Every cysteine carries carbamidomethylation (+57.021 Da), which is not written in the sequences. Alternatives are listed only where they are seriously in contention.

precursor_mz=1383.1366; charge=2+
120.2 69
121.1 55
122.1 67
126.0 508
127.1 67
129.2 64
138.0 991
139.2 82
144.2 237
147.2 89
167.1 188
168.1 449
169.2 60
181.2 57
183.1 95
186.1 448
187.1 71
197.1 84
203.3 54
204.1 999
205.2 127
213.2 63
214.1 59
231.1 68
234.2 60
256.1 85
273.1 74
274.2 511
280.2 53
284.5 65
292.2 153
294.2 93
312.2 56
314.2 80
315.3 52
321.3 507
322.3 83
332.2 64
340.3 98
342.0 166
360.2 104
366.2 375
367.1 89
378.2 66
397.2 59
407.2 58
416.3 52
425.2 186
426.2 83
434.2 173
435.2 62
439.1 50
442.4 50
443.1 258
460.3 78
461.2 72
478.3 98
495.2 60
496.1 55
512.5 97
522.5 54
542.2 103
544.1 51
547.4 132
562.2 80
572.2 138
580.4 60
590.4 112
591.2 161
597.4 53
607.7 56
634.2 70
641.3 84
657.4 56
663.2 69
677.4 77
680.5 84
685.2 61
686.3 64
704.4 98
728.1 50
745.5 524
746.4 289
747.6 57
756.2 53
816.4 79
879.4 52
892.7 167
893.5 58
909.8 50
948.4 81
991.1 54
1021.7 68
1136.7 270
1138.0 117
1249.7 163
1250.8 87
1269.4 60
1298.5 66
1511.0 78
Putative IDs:
- ETETFSDSS[Phospho]PIEIIDEFPTLISSK - moderate
- ETETFSDS[Phospho]SPIEIIDEFPTLISSK - very weak
- ETETFS[Phospho]DSSPIEIIDEFPTLISSK - very weak
Species: Homo sapiens
What each peak is under the best match: 120.2 = F immonium, 129.2 = y1-H2O, 147.2 = y1, 203.3 = a2, 213.2 = b2-H2O, 231.1 = b2, 234.2 = y2, 321.3 = y3, 332.2 = a3, 360.2 = b3, 416.3 = y4-H2O, 434.2 = y4, 435.2 = y4 13C, 443.1 = b4-H2O, 547.4 = y5, 580.4 = a5, 590.4 = b5-H2O, 677.4 = b6-H2O, 745.5 = y7, 746.4 = y7 13C, 879.4 = b8-H2O, 892.7 = y8, 893.5 = y8 13C, 1021.7 = y9, 1136.7 = y10, 1249.7 = y11, 1250.8 = y11 13C

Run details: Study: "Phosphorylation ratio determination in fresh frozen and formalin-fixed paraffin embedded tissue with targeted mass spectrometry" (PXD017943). Species sampled: Homo sapiens. Conditions of this sample: material: formalin-fixed paraffin-embedded brain tissue; clinical group: normal brain. For these measurements the instrument was Orbitrap Fusion Lumos. Expect fragment mass errors of up to 0.5 m/z.